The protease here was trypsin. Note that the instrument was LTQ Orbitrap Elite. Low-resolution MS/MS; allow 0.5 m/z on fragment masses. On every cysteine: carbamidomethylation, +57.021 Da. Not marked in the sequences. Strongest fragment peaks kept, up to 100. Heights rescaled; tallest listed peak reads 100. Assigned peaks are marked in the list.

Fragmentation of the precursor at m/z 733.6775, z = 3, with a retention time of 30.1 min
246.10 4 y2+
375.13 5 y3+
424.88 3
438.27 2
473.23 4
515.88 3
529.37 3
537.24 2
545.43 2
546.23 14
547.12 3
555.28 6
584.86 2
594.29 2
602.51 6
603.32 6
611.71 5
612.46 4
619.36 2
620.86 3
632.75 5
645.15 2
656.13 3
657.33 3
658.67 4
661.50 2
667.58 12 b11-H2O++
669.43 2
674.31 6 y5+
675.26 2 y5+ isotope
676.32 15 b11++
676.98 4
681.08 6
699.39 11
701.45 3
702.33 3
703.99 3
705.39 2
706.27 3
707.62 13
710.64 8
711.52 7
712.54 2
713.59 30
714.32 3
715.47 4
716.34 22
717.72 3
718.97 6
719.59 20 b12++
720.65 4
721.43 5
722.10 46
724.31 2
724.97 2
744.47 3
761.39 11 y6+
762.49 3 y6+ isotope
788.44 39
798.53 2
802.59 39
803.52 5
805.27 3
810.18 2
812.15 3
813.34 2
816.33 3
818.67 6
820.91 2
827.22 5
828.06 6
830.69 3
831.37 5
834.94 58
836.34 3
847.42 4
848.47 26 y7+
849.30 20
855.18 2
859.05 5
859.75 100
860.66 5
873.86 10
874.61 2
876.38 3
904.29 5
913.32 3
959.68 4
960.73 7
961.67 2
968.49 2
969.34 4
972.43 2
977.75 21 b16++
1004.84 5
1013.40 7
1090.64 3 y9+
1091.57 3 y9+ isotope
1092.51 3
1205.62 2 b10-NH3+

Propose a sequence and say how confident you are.
1. QKYEESQSELESSQK(+43.01)EAR	90%